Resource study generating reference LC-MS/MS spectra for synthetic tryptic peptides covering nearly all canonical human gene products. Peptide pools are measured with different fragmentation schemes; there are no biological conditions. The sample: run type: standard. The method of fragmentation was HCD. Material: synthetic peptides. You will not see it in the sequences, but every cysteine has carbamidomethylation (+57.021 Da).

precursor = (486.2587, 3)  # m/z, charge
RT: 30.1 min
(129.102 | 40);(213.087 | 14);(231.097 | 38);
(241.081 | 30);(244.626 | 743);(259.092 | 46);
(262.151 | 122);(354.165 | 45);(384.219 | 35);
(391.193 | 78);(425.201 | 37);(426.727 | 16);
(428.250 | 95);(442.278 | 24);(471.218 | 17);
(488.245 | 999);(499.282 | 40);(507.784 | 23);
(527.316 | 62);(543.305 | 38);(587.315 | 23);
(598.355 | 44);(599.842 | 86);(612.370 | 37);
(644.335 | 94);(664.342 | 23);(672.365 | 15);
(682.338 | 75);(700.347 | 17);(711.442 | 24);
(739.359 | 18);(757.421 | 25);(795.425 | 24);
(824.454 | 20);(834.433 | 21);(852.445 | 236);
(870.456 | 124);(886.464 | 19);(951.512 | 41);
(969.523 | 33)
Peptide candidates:
1) EELAKEIGVPESR, confident
Mods: none
Chemical formula: C62H105N17O23
Calculated mass: 1455.7569 Da
Cleavages seen: 10 of 12
Neutral mass: 1455.754 Da
Residues whose order the peaks leave open: S12-R13
Peak identities:
(129.102 | 40) = unknown;(213.087 | 14) = unknown;(231.097 | 38) = a2;
(241.081 | 30) = b2-H2O;(244.626 | 743) = y4++;(259.092 | 46) = b2;
(262.151 | 122) = y2;(354.165 | 45) = b3-H2O;(384.219 | 35) = unknown;
(391.193 | 78) = y3;(425.201 | 37) = b4-H2O;(426.727 | 16) = b8-H2O++;
(428.250 | 95) = int KEIG;(442.278 | 24) = unknown;(471.218 | 17) = y4-NH3;
(488.245 | 999) = y4;(499.282 | 40) = unknown;(507.784 | 23) = y9++;
(527.316 | 62) = unknown;(543.305 | 38) = y10++;(587.315 | 23) = y5;
(598.355 | 44) = unknown;(599.842 | 86) = y11++;(612.370 | 37) = unknown;
(644.335 | 94) = y6;(664.342 | 23) = unknown;(672.365 | 15) = unknown;
(682.338 | 75) = b6-H2O;(700.347 | 17) = b6;(711.442 | 24) = unknown;
(739.359 | 18) = unknown;(757.421 | 25) = y7;(795.425 | 24) = b7-H2O;
(824.454 | 20) = unknown;(834.433 | 21) = unknown;(852.445 | 236) = b8-H2O;
(870.456 | 124) = b8;(886.464 | 19) = y8;(951.512 | 41) = b9-H2O;
(969.523 | 33) = b9